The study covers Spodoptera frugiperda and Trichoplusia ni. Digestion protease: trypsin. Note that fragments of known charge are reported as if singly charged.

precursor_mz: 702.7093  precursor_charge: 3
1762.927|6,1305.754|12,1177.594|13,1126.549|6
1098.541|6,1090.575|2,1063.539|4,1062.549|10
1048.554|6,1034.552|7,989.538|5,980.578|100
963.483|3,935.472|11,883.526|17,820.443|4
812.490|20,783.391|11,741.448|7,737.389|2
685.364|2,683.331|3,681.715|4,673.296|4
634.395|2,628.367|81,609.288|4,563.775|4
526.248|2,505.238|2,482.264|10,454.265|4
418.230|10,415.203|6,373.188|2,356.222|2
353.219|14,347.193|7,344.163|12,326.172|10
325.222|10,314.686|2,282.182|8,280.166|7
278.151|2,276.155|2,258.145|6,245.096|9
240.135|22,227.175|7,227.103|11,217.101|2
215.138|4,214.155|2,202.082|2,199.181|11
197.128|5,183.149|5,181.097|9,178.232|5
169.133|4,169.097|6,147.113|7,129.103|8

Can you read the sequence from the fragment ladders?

The precursor sits at m/z 702.7093 with charge 3+, so the neutral mass is 2105.106 Da.

y series, C-terminal residue first, counted from water plus a proton (19.018):
y1 147.113: +128.095 = K
y2 276.155: +129.042 = E
y3 347.193: +71.038 = A
y4 418.230: +71.037 = A
y6 628.367: +210.137 = a gap consistent with L/I + P
y7 741.448: +113.081 = L/I
y8 812.490: +71.042 = A
y9 883.526: +71.036 = A
y10 980.578: +97.052 = P
y ion 1305.754: +325.176 = residues not identified by this step
Spacing between the final y ion and MH+: 800.36 = residues not identified by this step

b ions, from the N-terminus, starting at a proton (1.007):
b2 245.096: +244.089 = a gap consistent with D + E, or M(+15.99) + P
b3 344.163: +99.067 = V
b4 415.203: +71.040 = A
b6 673.296: +258.093 = maybe E + E
b ion 1126.549: +453.253 = residues not identified by this step

Joining the ladders at b 673.296 and y 1305.754: 128.07 = K

So far the sequence reads {244.089}VA{258.093}K{325.176}PAAL{210.137}AAEK, with masses in place of the unread parts. L stands for leucine or isoleucine, which have the same mass.

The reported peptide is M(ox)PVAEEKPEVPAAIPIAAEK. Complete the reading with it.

M(ox)P weighs 244.088, for the gap of 244.089.
EE weighs 258.085, for the gap of 258.093.
PEV weighs 325.164, for the gap of 325.176.
PI weighs 210.137, for the gap of 210.137.
Its calculated mass is 2105.108 Da, and the precursor gives 2105.106.

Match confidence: very likely
Not ruled out: MP(ox)VAEEKPEVPAAIPIAAEK, long shot
Assignments (top candidate): y1 +K at 147.11; y2 +E at 276.16; y3 +A at 347.19; y4 +A at 418.23; y6 +PI at 628.37; y6++ at 314.69; y7 +I at 741.45; y8 +A at 812.49; y9 +A at 883.53; y10 +P at 980.58; y13 +PEV at 1305.75; b2 +M(ox)P at 245.10; b3 +V at 344.16; b4 +A at 415.20; b6 +EE at 673.30; b10 at 1126.55; b10++ at 563.78; b13++ +PAA at 683.33; y1-H2O at 129.10; y2-H2O at 258.15; b2-CH4SO at 181.10; b3-CH4SO at 280.17; b6-CH4SO at 609.29; b9-CH4SO at 963.48; b9-H2O++ at 505.24; b10-CH4SO at 1062.55; a2 at 217.10; int(PA) at 169.10; int(PV-CO) at 169.13; int(PV) at 197.13; int(PE) at 227.10; int(PAA) at 240.14; int(AIP) at 282.18; int(PEV) at 326.17; int(PAAI) at 353.22; int(KPEV) at 454.27; int(PIAAE) at 482.26; int(PVAEE) at 526.25